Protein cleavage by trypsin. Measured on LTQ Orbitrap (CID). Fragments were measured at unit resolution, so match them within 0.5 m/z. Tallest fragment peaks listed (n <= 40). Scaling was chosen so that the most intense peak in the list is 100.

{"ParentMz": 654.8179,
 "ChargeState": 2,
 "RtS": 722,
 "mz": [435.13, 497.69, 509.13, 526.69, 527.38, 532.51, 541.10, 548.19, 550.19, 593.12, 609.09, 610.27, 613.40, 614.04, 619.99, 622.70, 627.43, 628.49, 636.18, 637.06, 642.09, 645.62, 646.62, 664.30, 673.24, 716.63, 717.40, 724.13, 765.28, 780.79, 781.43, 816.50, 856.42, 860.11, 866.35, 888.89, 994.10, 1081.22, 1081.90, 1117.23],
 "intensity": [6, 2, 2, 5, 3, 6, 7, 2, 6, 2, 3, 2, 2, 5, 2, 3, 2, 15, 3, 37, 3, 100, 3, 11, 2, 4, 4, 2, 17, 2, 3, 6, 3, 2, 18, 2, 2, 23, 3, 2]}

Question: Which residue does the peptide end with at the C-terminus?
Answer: R, arginine.

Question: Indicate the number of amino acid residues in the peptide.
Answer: Its length is 11 residues.

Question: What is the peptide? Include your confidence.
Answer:
1. QVSQTTNDLM(ox)R [very high, 99%]

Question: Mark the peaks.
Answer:
  435.13 y3
  550.19 y4
  645.62 precursor-H2O++
  664.30 y5
  765.28 y6
  856.42 b8-H2O
  866.35 y7

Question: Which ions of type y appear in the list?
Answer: y3, y4, y5, y6 and y7.

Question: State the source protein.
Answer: Uncharacterized protein YaaN involved in tellurite resistance (C8U37_101131, A0A2T5IR40), residues 316 to 326.

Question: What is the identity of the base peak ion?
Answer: The peak at m/z 645.62 belongs to precursor-H2O++, i.e. the whole peptide after loss of water.

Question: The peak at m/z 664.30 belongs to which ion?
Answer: Peak at m/z 664.30, assigned y5: the last 5 residues (NDLMR), charge 1+.